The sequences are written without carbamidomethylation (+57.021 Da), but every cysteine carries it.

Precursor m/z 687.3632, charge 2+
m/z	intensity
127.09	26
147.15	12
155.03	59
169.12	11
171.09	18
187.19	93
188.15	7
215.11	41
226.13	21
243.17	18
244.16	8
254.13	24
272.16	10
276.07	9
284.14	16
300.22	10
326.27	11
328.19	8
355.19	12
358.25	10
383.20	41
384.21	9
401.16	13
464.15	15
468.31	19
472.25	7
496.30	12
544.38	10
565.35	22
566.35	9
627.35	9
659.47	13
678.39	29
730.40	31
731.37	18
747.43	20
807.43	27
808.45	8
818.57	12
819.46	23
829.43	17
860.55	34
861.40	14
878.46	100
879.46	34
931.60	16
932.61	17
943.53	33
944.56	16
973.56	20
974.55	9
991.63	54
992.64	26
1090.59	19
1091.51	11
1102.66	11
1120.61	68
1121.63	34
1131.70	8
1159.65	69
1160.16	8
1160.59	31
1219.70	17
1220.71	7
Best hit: TIGEILEENDLK
P(correct): 99%
Could also be: none
Chemical formula: C59H100N14O23 | Precursor error: +2.4 ppm | Intensity explained: 37% | Protein match: Small ribosomal subunit protein uS15 (rps15, A9A4V0) | Residues: 70-81
Fragment assignments:
127.09	26	?
147.15	12	y1
155.03	59	?
169.12	11	?
171.09	18	?
187.19	93	a2
188.15	7	?
215.11	41	b2
226.13	21	?
243.17	18	?
244.16	8	?
254.13	24	b3-H2O
272.16	10	b3
276.07	9	?
284.14	16	?
300.22	10	?
326.27	11	?
328.19	8	?
355.19	12	?
358.25	10	y3-NH3
383.20	41	b4-H2O
384.21	9	b4-H2O M+1
401.16	13	b4
464.15	15	?
468.31	19	?
472.25	7	y4-NH3
496.30	12	b5-H2O
544.38	10	?
565.35	22	?
566.35	9	?
627.35	9	b6
659.47	13	?
678.39	29	precursor-H2O++
730.40	31	y6-NH3
731.37	18	y6-NH3 M+1
747.43	20	y6
807.43	27	?
808.45	8	?
818.57	12	?
819.46	23	?
829.43	17	?
860.55	34	y7
861.40	14	y7 M+1
878.46	100	?
879.46	34	?
931.60	16	?
932.61	17	?
943.53	33	?
944.56	16	?
973.56	20	y8
974.55	9	y8 M+1
991.63	54	?
992.64	26	?
1090.59	19	?
1091.51	11	?
1102.66	11	y9
1120.61	68	?
1121.63	34	?
1131.70	8	?
1159.65	69	y10
1160.16	8	?
1160.59	31	?
1219.70	17	?
1220.71	7	?

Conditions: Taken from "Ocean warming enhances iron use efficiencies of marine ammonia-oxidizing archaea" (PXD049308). Sampled organism(s): Nitrosopumilus maritimus SCM1. Experimental condition: strain: SCM1; material: whole cells; medium: trace metal clean medium with 1 mM ammonia. Protease used: trypsin. The experiment used Orbitrap Fusion as its mass spectrometer. Low-resolution MS/MS; allow 0.5 m/z on fragment masses.